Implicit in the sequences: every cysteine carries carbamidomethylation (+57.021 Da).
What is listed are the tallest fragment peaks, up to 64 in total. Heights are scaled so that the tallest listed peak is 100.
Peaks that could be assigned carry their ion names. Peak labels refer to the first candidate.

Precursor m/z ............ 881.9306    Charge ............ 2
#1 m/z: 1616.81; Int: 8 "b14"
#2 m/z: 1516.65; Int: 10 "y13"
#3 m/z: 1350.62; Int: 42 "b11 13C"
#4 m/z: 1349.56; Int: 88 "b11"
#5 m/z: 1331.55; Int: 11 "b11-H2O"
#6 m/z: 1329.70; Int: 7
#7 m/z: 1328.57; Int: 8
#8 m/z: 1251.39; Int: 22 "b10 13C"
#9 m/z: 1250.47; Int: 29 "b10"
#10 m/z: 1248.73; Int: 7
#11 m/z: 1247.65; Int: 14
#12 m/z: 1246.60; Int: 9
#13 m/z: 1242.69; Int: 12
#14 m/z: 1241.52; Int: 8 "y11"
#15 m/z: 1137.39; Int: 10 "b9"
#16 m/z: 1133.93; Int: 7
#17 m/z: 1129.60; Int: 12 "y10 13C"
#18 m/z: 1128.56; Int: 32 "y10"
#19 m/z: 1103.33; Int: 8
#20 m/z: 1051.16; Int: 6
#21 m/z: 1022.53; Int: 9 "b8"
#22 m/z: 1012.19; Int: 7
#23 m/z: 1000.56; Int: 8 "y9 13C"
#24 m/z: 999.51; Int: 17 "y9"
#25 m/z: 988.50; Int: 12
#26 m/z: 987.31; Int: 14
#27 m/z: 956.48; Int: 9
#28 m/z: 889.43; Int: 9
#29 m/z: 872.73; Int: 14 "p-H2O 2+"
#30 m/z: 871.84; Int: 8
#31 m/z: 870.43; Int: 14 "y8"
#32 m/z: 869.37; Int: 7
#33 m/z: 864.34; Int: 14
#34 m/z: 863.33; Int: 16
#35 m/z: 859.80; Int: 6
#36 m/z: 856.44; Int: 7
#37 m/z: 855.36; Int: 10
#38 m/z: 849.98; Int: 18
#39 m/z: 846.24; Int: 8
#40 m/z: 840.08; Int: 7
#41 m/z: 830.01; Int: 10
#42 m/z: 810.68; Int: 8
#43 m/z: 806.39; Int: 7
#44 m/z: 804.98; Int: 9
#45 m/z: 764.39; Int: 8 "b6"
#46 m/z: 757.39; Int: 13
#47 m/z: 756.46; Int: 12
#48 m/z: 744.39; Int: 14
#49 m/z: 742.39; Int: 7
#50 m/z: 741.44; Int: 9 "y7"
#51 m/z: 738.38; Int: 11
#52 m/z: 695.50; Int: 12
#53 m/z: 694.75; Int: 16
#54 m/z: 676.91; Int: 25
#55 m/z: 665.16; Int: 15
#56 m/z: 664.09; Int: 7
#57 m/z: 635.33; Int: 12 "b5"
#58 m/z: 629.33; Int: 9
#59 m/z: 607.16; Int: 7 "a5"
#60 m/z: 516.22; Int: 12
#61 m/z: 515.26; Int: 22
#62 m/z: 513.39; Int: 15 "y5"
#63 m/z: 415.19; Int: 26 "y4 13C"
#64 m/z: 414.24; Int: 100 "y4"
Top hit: FVDCLEEEDIVPGIK
Posterior probability: 99%
Matched intensity: 54%; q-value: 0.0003; Measured neutral mass: 1761.847 Da

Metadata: Sample organism: Ceratopteris richardii. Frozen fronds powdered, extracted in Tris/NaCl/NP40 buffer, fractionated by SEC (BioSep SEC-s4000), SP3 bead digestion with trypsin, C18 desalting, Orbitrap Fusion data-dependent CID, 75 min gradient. The proteins underwent trypsin digestion. The instrument was Orbitrap Fusion. Fragment masses are of low resolution, good to about 0.5 m/z.